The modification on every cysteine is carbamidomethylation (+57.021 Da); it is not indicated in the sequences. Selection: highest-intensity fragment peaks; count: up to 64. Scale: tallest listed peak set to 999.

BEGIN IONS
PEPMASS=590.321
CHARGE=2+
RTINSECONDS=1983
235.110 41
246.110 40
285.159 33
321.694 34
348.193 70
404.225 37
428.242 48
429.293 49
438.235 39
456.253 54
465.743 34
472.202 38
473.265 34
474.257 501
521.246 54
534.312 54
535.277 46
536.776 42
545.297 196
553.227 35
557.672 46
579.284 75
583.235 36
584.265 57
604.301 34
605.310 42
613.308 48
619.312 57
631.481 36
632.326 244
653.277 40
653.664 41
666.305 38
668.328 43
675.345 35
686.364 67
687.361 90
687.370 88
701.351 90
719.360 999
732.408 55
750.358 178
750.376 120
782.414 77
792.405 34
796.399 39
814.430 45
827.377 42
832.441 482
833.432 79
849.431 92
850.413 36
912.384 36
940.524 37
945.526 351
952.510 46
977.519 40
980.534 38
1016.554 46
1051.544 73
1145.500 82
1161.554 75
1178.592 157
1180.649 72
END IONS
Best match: YALLSSAPETK - very high, 99%
Modifications: none; Monoisotopic mass: 1178.6183 Da; Explained intensity: 53%; Backbone bonds with an ion: 7 of 10; Protein's organism: Chryseobacterium nematophagum; Order not fixed by the main ion series: P8-K11
Labelled peaks:
* 235.11 = b2
* 246.11 = int. SSA
* 348.19 = b3
* 456.25 = y4-H2O
* 473.27 = y9++
* 474.26 = y4
* 545.30 = y5
* 632.33 = y6
* 701.35 = y7-H2O
* 719.36 = y7
* 814.43 = y8-H2O
* 832.44 = y8
* 945.53 = y9
* 1016.55 = y10

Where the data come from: The sample analysed here came from Chryseobacterium nematophagum. Sample details: material: culture supernatant (secreted proteins); time: overnight culture; extract: TCA precipitation. For digestion, trypsin was used. Acquired on timsTOF HT.